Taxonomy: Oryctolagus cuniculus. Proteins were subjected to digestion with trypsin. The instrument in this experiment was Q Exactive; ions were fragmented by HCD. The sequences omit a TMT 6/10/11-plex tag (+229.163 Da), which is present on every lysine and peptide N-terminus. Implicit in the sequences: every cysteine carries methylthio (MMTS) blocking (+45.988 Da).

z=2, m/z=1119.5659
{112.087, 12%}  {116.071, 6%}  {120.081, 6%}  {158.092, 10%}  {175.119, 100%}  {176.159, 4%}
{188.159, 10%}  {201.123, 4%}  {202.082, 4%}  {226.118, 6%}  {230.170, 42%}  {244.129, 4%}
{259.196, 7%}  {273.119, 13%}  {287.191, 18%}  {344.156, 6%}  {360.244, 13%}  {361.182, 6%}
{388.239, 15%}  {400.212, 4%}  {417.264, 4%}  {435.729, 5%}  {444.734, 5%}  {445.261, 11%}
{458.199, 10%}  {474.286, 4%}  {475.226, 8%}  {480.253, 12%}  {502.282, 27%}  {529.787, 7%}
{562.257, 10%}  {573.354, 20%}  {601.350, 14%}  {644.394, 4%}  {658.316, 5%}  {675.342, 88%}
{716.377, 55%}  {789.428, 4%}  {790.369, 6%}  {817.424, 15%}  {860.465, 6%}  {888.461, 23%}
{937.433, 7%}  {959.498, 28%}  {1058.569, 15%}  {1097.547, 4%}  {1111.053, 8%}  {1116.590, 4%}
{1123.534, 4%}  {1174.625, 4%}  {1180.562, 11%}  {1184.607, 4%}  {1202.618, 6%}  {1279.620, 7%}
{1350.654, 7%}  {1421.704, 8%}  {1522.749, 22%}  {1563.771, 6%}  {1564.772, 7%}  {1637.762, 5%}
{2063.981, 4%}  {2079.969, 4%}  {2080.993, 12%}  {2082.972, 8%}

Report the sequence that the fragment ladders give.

The precursor has m/z 1119.5659 and charge 2+, which gives a neutral mass of 2237.117 Da.

Reading from the C-terminal end, the y series starts at water plus a proton (19.018):
y1 175.119: +156.101 = R
y(n) 361.182: +186.063 = possibly W, or A + D, or E + G (order not shown)
y(n) 475.226: +114.044 = N
y(n) 562.257: +87.031 = S
y(n) 675.342: +113.085 = L/I
y(n) 790.369: +115.027 = D
y(n) 937.433: +147.064 = F
y(n) 1123.534: +186.101 = possibly S + V (order not shown)
y(n) 1180.562: +57.028 = G
y(n) 1279.620: +99.058 = V
y(n) 1350.654: +71.034 = A
y(n) 1421.704: +71.050 = A
y(n) 1522.749: +101.045 = T
y(n) 1637.762: +115.013 = D
End of the y ladder to MH+: 600.36 = a gap that this step does not resolve

The b-ion series, read from the N-terminus, with a start of 1.007 (one proton):
b1 287.191: +286.184 = G with the terminal +229.16
b2 388.239: +101.048 = T
b3 445.261: +57.022 = G
b4 502.282: +57.021 = G
b5 601.350: +99.068 = V
b6 716.377: +115.027 = D
b7 817.424: +101.047 = T
b8 888.461: +71.037 = A
b9 959.498: +71.037 = A
b10 1058.569: +99.071 = V
b12 1202.618: +144.049 = possibly G + S (order not shown)
b(n) 1563.771: +361.153 = a gap that this step does not resolve

The complement of y 1123.534 lies 87.02 from b 1202.618: S
The complement of y 937.433 lies 99.08 from b 1202.618: V

Together the steps give GTGGVDTAAVGSVFDLSN(186.063 Da)R, with each open stretch written as its mass. Any L could be I.

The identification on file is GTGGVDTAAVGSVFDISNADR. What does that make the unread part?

186.063 Da is AD, whose residues add up to 186.064.
The whole peptide comes to 2237.113 Da, against 2237.117 measured.

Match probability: 0.99
Fragment assignments:
112.087: imm R-NH3
120.081: imm F
158.092: y1-NH3
175.119: y1
201.123: int. IS
202.082: int. SN
226.118: int. TAA-H2O
230.170: tag ion
244.129: int. TAA
259.196: a1
273.119: y2-NH3
287.191: b1
344.156: y3-NH3
360.244: a2
361.182: y3
388.239: b2
417.264: a3
445.261: b3
458.199: y4-NH3
474.286: a4
475.226: y4
502.282: b4
562.257: y5
573.354: a5
601.350: b5
658.316: y6-NH3
675.342: y6
716.377: b6
789.428: a7
790.369: y7
817.424: b7
860.465: a8
888.461: b8
937.433: y8
959.498: b9
1058.569: b10
1111.053: precursor-NH3(2+)
1123.534: y10
1174.625: a12
1180.562: y11
1184.607: b12-H2O
1202.618: b12
1279.620: y12
1350.654: y13
1421.704: y14
1522.749: y15
1563.771: b15
1564.772: b15 13C
1637.762: y16